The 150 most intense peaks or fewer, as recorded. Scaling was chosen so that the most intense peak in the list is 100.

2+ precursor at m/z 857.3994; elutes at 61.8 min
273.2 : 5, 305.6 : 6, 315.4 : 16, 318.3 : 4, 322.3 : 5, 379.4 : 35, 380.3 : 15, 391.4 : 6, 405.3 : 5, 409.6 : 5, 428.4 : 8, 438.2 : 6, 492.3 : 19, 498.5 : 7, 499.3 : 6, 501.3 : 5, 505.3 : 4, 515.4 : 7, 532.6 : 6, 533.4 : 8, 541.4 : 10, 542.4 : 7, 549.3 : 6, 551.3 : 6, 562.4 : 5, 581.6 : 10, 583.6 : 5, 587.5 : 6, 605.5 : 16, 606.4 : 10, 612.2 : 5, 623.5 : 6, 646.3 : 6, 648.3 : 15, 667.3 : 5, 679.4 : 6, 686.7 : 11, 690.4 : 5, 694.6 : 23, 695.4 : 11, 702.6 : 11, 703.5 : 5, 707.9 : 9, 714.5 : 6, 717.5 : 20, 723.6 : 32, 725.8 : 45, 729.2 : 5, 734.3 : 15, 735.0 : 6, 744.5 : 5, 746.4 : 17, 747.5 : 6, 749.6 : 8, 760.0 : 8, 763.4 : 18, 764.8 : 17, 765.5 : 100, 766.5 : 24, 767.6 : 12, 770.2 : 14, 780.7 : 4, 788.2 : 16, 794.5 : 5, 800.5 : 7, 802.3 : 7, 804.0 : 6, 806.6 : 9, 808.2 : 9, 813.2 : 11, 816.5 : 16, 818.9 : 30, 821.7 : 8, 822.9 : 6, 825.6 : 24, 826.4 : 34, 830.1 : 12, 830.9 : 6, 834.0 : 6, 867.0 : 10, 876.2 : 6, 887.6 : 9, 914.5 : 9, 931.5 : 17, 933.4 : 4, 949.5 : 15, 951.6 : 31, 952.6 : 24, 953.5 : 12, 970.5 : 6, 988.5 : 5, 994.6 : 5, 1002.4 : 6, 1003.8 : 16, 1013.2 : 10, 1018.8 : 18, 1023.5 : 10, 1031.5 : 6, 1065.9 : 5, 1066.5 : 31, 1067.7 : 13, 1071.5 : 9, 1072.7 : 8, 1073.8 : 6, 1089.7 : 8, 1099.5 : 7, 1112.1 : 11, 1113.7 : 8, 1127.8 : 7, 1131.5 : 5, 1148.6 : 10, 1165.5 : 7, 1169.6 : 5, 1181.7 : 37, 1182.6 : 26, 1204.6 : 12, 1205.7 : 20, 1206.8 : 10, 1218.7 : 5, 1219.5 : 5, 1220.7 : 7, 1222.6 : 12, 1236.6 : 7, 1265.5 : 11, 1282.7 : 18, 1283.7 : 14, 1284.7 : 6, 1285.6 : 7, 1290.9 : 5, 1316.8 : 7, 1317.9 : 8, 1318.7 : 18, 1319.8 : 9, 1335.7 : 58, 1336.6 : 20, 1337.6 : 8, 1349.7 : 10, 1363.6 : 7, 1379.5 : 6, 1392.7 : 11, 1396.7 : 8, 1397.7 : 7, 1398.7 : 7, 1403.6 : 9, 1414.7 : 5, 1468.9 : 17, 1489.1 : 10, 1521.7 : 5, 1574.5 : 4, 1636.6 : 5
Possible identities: {"VFANTDDSVC[Carbamidomethyl]LLGM[Oxidation]R": 0.99}
Formula: C71H116N20O25S2 | Bond coverage: 11 of 14 | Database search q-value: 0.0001 | Order not shown by the fragments: F2-A3, S8-V9, M14-R15
What each peak is:
mz,ion
318.3,b(3)
322.3,y(2)
379.4,y(3)
492.3,y(4)
515.4,b(5)-H2O
533.4,b(5)
587.5,y(5)-H2O
605.5,y(5)
648.3,b(6)
746.4,b(7)-NH3
763.4,b(7)
765.5,y(6)
766.5,y(6) isotope
808.2,y(14)++
931.5,b(9)-H2O
949.5,b(9)
951.6,y(8)
952.6,y(8) isotope
1066.5,y(9)
1067.7,y(9) isotope
1181.7,y(10)
1182.6,y(10) isotope
1204.6,b(11)-H2O
1205.7,b(11)-NH3
1206.8,b(11)-NH3 isotope
1222.6,b(11)
1282.7,y(11)
1283.7,y(11) isotope
1318.7,b(12)-NH3
1319.8,b(12)-NH3 isotope
1335.7,b(12)
1336.6,b(12) isotope
1392.7,b(13)
1396.7,y(12)
1397.7,y(12) isotope
1521.7,b(14)-H2O

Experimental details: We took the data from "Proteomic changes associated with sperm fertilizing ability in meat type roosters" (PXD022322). Source species: Gallus gallus. Recorded for this sample: material: spermatozoa. Enzyme: trypsin. Instrument used: LTQ Orbitrap Velos. Fragment masses are of low resolution, good to about 0.5 m/z.